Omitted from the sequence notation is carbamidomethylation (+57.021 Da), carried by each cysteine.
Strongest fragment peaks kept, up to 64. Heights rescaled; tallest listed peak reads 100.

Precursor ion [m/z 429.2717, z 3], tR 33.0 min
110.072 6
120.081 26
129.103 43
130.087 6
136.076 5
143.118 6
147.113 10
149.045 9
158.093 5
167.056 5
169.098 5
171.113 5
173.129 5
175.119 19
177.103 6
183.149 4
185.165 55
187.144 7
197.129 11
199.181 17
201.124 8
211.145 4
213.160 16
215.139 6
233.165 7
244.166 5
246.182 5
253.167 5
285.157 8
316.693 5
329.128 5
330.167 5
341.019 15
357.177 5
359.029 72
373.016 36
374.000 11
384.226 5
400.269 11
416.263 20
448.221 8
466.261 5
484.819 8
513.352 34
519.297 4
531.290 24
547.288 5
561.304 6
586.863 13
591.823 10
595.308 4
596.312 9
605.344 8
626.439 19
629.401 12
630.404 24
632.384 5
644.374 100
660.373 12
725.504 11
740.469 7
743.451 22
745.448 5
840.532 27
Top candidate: LGFKDVLIRPK
Estimated probability: 99%
Also possible: -
Modifications: none | Molecular formula: C61H104N16O14 | Explained intensity: 28% | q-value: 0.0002 | Measured neutral mass: 1284.793 Da | Order taken from the database: none
Fragment matches: 120.081 immonium F; 129.103 y1-H2O; 130.087 y1-NH3; 143.118 a2; 147.113 y1; 171.113 b2; 244.166 y2; 400.269 y3; 448.221 int GFKD; 484.819 y8++; 513.352 y4; 561.304 b5; 586.863 y10++; 626.439 y5; 660.373 b6; 725.504 y6; 840.532 y7

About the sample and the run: Protease for the digest: trypsin. Precursors were fragmented using HCD; instrument: Orbitrap Fusion Lumos.